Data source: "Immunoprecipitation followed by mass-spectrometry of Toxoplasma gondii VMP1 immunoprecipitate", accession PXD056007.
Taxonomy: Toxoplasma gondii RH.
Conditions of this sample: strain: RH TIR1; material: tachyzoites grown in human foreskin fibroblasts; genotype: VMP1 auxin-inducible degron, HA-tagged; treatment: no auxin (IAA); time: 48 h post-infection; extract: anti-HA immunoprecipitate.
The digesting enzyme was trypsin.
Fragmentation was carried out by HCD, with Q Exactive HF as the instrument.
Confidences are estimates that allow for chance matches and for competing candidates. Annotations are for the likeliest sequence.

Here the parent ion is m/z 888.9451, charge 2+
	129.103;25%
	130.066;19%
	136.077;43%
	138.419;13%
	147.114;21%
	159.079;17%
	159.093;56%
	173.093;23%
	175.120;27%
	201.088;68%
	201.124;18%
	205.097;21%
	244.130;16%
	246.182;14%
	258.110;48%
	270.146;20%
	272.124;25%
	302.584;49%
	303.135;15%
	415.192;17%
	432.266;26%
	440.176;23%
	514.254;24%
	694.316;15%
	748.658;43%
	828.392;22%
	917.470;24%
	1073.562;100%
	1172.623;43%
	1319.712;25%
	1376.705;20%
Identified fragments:
mz,ion
129.103,y1-H2O
147.114,y1
159.093,imm. W
173.093,a2
201.088,b2
205.097,GF internal
244.130,a3
246.182,y2
258.110,AEG internal
272.124,b3
432.266,y3
440.176,b5-H2O
917.470,y7
1073.562,y9
1172.623,y10
1319.712,y11
1376.705,y12
Proposed sequence: EAAEGFVGVEEVQWVK (99%)
Chemical formula: C81H121N19O26
Calculated mass: 1775.8730 Da
Bonds covered: 10 of 15
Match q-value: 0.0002
Precursor neutral mass: 1775.876 Da